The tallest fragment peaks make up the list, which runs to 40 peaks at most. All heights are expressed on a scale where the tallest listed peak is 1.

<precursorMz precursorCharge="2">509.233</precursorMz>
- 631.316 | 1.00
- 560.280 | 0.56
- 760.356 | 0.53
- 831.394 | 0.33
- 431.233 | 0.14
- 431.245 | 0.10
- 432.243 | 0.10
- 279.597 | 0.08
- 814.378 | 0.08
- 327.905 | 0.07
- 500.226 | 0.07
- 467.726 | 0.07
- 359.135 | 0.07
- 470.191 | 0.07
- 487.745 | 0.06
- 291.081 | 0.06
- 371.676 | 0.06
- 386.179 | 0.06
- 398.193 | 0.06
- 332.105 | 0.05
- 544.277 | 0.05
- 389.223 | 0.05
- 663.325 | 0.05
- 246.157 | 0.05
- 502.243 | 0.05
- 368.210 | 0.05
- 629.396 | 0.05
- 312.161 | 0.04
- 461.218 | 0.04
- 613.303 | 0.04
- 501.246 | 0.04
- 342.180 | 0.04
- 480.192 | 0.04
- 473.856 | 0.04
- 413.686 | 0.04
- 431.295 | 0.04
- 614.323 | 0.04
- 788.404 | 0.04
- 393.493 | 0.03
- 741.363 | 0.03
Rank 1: GEAEAEANAR (confidence 99%)
Modified residues: none
Molecular formula: C39H64N14O18
Theoretical neutral mass: 1016.4523 Da
Intensity explained: 64%
Bond coverage: 6 of 9
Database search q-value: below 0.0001
Source protein: Para-aminobenzoate synthetase component I (CCNA_03048, A0A0H3CAL9)
Position in protein: 215-224
Fragment assignments:
ion	m/z
y2	246.16
y7-18(2+)	371.68
y4	431.23
p-18(2+)	500.23
y5	560.28
y6-18	613.30
y6	631.32
y7	760.36
y8-17	814.38
y8	831.39

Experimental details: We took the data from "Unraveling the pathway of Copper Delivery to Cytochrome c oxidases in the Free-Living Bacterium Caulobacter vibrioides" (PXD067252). The sample was prepared from Caulobacter vibrioides NA1000. Recorded for this sample: strain: NA1000; material: whole cells. Protein digestion was performed with trypsin. What were the spectra measured on? timsTOF Pro.